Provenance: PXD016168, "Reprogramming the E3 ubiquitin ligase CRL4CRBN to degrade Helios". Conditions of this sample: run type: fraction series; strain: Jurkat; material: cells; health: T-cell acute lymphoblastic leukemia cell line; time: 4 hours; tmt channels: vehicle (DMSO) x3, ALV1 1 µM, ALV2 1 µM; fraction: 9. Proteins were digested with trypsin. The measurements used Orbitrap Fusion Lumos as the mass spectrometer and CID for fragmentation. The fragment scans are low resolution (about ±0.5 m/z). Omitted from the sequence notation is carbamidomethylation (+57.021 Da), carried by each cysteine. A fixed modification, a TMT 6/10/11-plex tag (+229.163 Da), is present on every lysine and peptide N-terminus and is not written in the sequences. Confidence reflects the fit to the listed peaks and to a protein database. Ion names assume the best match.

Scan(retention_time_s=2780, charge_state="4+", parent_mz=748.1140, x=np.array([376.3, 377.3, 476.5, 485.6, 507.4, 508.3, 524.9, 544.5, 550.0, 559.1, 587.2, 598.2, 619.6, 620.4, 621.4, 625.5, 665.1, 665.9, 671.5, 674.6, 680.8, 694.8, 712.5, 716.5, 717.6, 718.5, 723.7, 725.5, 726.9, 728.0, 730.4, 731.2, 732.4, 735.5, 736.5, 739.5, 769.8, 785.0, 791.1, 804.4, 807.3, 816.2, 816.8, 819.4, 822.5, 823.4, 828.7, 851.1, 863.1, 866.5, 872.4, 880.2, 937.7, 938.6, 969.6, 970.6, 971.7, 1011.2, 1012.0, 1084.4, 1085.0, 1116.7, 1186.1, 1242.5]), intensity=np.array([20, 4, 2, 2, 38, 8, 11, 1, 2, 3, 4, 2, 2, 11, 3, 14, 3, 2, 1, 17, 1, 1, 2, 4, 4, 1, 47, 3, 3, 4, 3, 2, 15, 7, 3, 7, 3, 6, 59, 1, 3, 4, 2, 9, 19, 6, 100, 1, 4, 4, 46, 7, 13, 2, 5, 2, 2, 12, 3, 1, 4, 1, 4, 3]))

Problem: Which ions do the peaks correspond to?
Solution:
ion	m/z
y1	376.3
y1 M+1	377.3
y2	507.4
y2 M+1	508.3
b7++	524.9
y3	620.4
y3 M+1	621.4
b3-H2O or b17+++	625.5
b18+++	674.6
y4	735.5
y4 M+1	736.5
b4-H2O	739.5
b21+++	791.1
b15++	816.2
y5	822.5
y5 M+1	823.4
b22+++	828.7
b23+++	872.4
b17++	937.7
y6	969.6
y6 M+1	970.6
y17++	971.7
b18++	1011.2

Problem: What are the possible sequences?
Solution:
1. RQENPGHPGGAGGGEQDFM(+15.99)SDLMK	99%

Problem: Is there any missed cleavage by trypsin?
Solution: 1 found, after R1.

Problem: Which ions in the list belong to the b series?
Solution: b7, b15, b17, b18, b21, b22 and b23.

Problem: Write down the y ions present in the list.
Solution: y1, y2, y3, y4, y5, y6 and y17.

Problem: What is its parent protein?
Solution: Amyloid beta A4 precursor protein-binding family B member 1-interacting protein (APBB1IP, Q7Z5R6), residues 633 to 656.